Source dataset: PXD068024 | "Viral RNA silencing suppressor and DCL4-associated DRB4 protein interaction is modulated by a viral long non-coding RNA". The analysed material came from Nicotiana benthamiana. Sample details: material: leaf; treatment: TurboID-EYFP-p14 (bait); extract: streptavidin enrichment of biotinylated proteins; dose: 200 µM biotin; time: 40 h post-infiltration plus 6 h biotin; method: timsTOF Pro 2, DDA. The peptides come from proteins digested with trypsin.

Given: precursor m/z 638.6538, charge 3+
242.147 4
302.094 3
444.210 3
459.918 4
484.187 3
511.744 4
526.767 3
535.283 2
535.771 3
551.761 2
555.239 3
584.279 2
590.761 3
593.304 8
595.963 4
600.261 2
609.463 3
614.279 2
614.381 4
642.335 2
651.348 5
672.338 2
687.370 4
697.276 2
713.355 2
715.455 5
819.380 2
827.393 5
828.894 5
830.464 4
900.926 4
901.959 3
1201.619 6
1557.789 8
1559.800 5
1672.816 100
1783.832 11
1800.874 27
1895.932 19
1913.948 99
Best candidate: IQN[Deamidated]GEAVNQEDIDALKR
Reliability: confident, 98%
Modifications: deamidation on N3 | Molecular formula: C79H132N24O31 | Mass error: -4.9 ppm | Share of listed intensity explained: 75% | Bonds covered: 8 of 16 | Residues the ladder does not order: G4-A6, Q9-E10, I12-R17
Fragment assignments: 242.147 (b2); 535.283 (y9-H2O²⁺); 535.771 (y9-NH3²⁺); 614.279 (b6); 642.335 (y11-NH3²⁺); 713.355 (b7); 715.455 (y6); 827.393 (b8); 830.464 (y7); 900.926 (y16²⁺); 1201.619 (y10); 1557.789 (y14); 1672.816 (y15); 1783.832 (y16-NH3); 1800.874 (y16); 1913.948 (parent)